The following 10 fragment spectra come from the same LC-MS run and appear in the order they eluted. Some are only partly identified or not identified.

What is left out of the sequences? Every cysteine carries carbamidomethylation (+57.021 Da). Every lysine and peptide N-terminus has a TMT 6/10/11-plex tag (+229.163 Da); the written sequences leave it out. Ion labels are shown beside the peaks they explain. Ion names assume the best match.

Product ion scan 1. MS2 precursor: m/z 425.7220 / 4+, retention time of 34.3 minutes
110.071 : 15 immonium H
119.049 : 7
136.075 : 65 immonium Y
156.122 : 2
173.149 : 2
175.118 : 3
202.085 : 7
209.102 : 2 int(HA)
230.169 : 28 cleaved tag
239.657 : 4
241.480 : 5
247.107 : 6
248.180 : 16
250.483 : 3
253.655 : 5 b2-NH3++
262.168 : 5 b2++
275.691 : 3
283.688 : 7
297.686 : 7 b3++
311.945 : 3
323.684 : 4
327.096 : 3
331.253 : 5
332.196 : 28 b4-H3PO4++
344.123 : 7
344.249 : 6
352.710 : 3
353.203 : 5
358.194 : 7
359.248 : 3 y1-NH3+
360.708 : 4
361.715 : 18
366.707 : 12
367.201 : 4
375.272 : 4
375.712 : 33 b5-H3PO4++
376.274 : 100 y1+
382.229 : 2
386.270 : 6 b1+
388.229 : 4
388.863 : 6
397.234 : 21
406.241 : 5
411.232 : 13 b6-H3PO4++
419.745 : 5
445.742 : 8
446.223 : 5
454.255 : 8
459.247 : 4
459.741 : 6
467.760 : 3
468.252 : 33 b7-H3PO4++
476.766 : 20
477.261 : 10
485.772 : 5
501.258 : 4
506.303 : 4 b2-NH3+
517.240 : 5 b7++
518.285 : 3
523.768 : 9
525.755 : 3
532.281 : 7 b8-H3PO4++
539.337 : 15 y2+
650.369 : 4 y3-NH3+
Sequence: RHAS[+79.9663]SANQYK, 90%; alternatively RHASS[+79.9663]ANQYK, 5%
The site of the modification is ambiguous.
Mods: phosphorylation on S4
Chemical formula: C64[13C]8H117N20[15N]2O23P
Protein: Actin filament-associated protein 1-like 1 (AFAP1L1, Q8TED9)
Measured neutral mass: 1698.859 Da
Order not shown by the fragments: S4-N7

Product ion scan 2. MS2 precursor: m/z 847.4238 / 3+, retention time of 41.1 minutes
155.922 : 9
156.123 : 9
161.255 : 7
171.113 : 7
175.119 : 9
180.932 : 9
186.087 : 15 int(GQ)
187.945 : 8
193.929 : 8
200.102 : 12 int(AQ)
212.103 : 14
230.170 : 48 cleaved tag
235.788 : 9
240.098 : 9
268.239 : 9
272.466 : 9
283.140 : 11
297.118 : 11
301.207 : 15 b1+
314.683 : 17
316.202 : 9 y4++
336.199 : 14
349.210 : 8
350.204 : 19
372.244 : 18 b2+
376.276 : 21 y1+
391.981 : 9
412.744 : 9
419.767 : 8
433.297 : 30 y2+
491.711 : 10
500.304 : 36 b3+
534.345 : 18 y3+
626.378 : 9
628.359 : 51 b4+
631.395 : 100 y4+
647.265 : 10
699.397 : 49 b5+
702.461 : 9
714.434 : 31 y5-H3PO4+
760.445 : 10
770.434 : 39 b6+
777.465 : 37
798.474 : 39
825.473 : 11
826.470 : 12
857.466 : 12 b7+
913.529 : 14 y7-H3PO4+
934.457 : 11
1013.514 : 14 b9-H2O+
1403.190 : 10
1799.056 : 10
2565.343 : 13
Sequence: AAQQAASSSGQGQQAQT[+79.9663]PTGK, 99%
Mods: phosphorylation on T17
Chemical formula: C95[13C]8H173N30[15N]2O40P
Protein: Casein kinase I isoform alpha (CSNK1A1, P48729)
Measured neutral mass: 2539.250 Da
Order not shown by the fragments: S8-T17

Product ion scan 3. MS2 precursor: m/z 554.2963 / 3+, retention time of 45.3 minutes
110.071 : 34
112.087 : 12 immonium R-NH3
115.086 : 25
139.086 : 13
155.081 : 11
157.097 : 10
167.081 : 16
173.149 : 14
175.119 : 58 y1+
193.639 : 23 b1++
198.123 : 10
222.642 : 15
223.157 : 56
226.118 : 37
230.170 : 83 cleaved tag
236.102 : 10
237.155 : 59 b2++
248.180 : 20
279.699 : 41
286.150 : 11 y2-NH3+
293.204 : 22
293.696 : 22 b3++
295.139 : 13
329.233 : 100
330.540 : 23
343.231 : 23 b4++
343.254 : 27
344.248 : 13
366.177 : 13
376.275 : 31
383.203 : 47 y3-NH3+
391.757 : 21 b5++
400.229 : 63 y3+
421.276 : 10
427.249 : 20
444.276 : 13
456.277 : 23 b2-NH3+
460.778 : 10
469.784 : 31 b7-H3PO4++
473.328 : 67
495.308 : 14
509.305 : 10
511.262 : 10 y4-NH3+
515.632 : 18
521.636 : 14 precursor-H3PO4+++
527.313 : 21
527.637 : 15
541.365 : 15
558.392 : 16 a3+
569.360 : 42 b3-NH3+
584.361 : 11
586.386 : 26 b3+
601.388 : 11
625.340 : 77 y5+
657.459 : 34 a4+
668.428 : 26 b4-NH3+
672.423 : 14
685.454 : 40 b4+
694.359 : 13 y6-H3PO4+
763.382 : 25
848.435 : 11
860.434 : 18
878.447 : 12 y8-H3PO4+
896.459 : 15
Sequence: RSIVPSS[+79.9663]PQPQR, 95%
Mods: phosphorylation on S7
Chemical formula: C65[13C]4H119N21[15N]O23P
Protein: Stromal interaction molecule 2 (STIM2, Q9P246)
Measured neutral mass: 1659.867 Da
Order not shown by the fragments: S6-S7, P8-Q9, P10-Q11

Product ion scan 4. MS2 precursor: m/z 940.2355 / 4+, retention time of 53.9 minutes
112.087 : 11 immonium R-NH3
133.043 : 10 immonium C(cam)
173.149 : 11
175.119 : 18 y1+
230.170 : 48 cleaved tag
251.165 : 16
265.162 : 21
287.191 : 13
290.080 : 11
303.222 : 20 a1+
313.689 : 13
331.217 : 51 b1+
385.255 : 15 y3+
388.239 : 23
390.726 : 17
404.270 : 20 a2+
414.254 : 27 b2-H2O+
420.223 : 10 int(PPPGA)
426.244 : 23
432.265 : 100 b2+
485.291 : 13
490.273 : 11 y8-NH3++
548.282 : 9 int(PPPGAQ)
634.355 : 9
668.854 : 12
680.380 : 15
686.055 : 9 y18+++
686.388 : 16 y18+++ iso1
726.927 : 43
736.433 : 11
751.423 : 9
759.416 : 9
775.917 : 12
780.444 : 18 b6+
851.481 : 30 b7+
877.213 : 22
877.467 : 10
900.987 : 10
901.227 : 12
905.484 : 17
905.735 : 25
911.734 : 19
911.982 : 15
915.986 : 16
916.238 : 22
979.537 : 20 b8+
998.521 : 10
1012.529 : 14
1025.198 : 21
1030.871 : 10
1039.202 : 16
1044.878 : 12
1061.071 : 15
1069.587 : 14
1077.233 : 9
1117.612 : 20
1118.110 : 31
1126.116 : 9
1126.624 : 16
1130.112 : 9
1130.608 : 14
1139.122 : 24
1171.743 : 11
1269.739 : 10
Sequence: TTPPPGAQCEVPAS[+79.9663]PQRPSRPGALPEQTRPLR, 50%; alternatively TTPPPGAQCEVPASPQRPS[+79.9663]RPGALPEQTRPLR, 20%; alternatively TTPPPGAQCEVPASPQRPSRPGALPEQT[+79.9663]RPLR, 20%
The site of the modification is ambiguous.
Protein: Polyadenylate-binding protein-interacting protein 1 (PAIP1, Q9H074)
Measured neutral mass: 3756.913 Da

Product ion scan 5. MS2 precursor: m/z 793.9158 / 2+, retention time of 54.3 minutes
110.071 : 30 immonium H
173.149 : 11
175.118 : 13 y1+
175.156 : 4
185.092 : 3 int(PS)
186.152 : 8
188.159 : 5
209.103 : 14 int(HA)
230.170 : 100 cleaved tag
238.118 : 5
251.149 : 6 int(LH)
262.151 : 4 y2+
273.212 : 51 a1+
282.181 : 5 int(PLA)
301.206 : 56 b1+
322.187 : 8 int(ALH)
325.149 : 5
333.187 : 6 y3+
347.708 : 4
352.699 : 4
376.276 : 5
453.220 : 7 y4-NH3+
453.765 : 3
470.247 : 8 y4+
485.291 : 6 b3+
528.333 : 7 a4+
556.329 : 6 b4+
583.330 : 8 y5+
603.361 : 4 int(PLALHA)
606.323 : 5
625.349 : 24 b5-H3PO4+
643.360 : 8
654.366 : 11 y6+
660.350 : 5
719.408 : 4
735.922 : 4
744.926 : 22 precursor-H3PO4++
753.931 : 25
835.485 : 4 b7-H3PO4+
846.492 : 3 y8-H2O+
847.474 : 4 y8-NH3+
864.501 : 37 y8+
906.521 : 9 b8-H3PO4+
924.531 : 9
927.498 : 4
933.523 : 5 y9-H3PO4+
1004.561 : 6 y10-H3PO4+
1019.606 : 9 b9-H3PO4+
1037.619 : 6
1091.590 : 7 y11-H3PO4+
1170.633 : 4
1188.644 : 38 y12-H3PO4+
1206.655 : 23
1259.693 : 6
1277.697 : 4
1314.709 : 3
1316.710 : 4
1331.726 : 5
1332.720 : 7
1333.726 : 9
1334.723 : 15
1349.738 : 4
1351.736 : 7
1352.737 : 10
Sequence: APSAS[+79.9663]PLALHASR, 99%
Mods: phosphorylation on S5
Chemical formula: C63[13C]4H113N19[15N]O22P
Protein: MICAL-like protein 1 (MICALL1, Q8N3F8)
Measured neutral mass: 1585.817 Da
Order not shown by the fragments: P2-S3, P6-L7

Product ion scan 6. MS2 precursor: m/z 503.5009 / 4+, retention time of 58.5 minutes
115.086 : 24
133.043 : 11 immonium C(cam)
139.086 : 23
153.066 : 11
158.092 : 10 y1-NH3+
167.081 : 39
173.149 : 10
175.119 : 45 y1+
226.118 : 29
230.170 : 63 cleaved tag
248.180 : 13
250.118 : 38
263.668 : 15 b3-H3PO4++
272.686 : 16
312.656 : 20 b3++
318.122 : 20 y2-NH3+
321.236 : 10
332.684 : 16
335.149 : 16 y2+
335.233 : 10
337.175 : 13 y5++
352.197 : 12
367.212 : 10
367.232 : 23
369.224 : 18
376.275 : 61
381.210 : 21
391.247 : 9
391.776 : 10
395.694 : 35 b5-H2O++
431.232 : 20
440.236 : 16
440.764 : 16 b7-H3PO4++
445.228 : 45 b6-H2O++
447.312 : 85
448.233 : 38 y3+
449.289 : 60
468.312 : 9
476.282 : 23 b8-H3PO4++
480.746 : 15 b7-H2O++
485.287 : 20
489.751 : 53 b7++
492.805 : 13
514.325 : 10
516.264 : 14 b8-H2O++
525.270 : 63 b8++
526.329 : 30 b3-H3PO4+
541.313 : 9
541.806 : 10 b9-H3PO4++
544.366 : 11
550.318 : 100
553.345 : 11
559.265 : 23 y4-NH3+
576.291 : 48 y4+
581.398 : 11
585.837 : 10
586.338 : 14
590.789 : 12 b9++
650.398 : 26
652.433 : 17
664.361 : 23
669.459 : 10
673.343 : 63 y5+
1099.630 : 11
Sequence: ARS[+79.9663]PSVAAMASPQLCR, 98%
Mods: phosphorylation on S3
Chemical formula: C77[13C]4H141N25[15N]O27PS2
Protein: Isoform 2 of 3-mercaptopyruvate sulfurtransferase (MPST, P25325-2)
Measured neutral mass: 2009.974 Da
Order not shown by the fragments: A1-S3, P4-A7, A10-S11

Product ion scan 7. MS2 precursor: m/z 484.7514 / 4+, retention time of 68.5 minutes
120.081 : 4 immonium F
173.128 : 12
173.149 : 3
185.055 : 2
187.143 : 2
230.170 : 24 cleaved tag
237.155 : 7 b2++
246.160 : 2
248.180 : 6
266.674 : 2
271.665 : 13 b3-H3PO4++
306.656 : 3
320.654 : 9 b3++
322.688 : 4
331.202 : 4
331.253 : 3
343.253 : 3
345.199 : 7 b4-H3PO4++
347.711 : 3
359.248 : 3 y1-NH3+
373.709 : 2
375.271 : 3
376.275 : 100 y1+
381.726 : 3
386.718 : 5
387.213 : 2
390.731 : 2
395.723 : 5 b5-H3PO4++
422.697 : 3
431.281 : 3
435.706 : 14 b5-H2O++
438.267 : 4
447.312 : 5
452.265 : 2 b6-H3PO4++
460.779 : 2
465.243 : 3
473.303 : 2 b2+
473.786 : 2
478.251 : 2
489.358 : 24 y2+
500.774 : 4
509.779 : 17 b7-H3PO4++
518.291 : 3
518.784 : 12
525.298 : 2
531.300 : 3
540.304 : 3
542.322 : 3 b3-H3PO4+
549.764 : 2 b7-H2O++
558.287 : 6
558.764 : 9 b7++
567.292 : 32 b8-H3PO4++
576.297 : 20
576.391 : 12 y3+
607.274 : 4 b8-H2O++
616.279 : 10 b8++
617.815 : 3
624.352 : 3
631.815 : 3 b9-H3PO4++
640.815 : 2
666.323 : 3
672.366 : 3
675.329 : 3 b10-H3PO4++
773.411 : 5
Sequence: SRS[+79.9663]FTLDDESLK, 98%
Mods: phosphorylation on S3
Chemical formula: C75[13C]8H137N18[15N]2O30P
Protein: Proline and serine-rich protein 2 (PROSER2, Q86WR7)
Measured neutral mass: 1934.976 Da
Order not shown by the fragments: S1-R2, F4-D7

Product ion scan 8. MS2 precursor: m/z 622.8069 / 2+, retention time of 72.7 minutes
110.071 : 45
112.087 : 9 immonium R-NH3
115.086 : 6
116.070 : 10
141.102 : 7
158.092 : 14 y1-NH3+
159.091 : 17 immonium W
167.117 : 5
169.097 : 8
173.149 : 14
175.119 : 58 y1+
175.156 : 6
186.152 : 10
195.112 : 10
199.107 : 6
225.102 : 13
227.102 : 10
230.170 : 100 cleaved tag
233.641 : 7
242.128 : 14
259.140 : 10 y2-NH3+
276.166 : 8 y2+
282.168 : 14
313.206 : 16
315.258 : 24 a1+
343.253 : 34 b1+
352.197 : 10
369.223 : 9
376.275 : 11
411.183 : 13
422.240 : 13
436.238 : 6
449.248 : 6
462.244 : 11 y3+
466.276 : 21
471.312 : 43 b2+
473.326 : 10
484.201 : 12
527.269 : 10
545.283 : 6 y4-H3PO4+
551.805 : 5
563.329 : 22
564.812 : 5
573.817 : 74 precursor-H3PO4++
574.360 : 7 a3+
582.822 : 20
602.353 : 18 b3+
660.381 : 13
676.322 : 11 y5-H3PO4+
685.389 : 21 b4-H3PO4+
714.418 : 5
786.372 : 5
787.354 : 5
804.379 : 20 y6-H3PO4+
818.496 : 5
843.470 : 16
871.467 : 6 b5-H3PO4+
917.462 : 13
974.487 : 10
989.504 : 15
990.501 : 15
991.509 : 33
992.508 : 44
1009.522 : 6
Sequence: IQMT[+79.9663]WTR, 99%
Mods: phosphorylation on T4
Chemical formula: C49[13C]4H87N13[15N]O16PS
Protein: Solute carrier family 12 member 4 (SLC12A4, Q9UP95)
Measured neutral mass: 1243.599 Da
Order not shown by the fragments: none

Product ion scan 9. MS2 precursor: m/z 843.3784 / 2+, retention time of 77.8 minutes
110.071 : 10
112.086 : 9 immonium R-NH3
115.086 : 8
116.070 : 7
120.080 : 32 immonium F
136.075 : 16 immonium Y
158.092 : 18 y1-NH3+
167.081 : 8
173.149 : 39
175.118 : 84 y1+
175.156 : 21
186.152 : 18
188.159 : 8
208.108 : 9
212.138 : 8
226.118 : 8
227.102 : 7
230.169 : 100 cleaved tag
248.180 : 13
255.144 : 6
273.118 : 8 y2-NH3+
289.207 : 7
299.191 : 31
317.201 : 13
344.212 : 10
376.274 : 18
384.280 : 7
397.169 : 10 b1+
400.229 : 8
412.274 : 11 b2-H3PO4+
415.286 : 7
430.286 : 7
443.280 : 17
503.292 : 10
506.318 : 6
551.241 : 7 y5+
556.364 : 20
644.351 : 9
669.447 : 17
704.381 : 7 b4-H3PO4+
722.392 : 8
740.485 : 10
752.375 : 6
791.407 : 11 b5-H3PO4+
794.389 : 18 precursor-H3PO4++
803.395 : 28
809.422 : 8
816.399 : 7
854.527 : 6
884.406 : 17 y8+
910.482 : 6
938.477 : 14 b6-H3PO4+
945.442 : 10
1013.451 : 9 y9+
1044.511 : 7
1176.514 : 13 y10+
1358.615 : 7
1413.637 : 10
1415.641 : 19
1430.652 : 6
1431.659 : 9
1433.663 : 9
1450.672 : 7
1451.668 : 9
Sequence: S[+79.9663]LYESFVSSSDR, 90%
Mods: phosphorylation on S1
Chemical formula: C67[13C]4H110N16[15N]O28P
Protein: Negative elongation factor E (NELFE, P18615)
Measured neutral mass: 1684.742 Da
Order not shown by the fragments: S5-V7, S8-D11

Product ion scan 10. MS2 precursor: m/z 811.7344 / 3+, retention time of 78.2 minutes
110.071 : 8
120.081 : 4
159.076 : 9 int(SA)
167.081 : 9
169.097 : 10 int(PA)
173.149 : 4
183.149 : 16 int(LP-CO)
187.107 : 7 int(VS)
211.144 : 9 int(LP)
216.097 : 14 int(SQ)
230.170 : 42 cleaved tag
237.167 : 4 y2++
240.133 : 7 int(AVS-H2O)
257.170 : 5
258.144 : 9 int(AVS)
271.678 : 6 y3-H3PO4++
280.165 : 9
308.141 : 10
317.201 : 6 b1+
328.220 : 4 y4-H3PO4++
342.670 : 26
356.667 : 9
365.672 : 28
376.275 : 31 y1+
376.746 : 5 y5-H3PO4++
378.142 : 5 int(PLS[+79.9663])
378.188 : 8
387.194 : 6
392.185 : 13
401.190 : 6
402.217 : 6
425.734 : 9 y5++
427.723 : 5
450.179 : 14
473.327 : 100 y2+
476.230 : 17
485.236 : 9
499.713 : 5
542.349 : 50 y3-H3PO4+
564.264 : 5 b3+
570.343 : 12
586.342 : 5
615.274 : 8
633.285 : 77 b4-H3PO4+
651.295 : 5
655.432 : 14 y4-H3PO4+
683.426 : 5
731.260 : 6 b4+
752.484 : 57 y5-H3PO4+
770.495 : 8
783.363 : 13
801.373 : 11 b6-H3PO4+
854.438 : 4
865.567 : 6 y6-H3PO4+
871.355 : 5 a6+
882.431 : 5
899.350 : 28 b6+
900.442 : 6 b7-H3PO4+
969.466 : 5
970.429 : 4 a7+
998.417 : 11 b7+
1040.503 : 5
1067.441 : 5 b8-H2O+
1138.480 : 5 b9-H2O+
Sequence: SCSS[+79.9663]PAVSAVSQLPLS[+79.9663]PK, 98%
Mods: phosphorylation on S4 and phosphorylation on S16
Chemical formula: C93[13C]8H173N23[15N]2O37P2S
Protein: Little elongation complex subunit 1 (ICE1, Q9Y2F5)
Measured neutral mass: 2432.181 Da
Order not shown by the fragments: C2-S3, P5-A6, S8-L13, P14-S16

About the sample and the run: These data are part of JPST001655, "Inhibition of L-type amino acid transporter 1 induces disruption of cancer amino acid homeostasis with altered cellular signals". The sample was sourced from Homo sapiens. The sample: material: biliary tract cancer cells; strain: KKU-100; time: 15 min; extract: Fe(III)-IMAC phosphopeptide enrichment. Peptides were produced with trypsin as the protease. The data come from Q Exactive.